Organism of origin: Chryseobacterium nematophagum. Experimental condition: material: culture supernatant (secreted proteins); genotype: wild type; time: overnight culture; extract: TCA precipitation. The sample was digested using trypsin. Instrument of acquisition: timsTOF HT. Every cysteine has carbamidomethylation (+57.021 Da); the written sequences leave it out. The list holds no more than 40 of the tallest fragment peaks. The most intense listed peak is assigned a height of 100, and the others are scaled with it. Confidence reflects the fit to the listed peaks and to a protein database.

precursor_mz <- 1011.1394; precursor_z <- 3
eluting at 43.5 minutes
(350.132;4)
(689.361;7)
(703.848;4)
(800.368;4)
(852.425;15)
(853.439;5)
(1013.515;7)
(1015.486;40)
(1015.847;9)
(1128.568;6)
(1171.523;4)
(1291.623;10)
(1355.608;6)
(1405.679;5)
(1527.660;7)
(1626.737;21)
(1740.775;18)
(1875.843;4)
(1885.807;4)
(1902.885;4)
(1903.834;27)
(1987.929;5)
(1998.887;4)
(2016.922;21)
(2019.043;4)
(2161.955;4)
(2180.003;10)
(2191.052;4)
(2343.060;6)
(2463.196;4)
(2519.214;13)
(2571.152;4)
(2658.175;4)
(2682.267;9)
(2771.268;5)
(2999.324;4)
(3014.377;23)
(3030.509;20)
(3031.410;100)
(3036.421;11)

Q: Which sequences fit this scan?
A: YADYGGDVSKGEIDGVNYLYYNNSINK [very high, 99%]

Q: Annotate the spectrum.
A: 350.132 -> b3+, 689.361 -> y6+, 852.425 -> y7+, 1015.486 -> y8+, 1128.568 -> y9+, 1291.623 -> y10+, 1355.608 -> b13+, 1405.679 -> y11+, 1527.660 -> b15+, 1626.737 -> b16+, 1740.775 -> b17+, 1875.843 -> a18+, 1885.807 -> b18-H2O+, 1903.834 -> b18+, 1998.887 -> b19-H2O+, 2016.922 -> b19+, 2161.955 -> b20-H2O+, 2180.003 -> b20+, 2191.052 -> y19+, 2343.060 -> b21+, 2519.214 -> y23+, 2571.152 -> b23+, 2658.175 -> b24+, 2682.267 -> y24+, 2771.268 -> b25+, 3031.410 -> prec+

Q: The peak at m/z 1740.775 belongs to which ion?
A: m/z 1740.775 is identified as b17+, representing the first 17 residues (YADYGGDVSKGEIDGVN), charge 1+.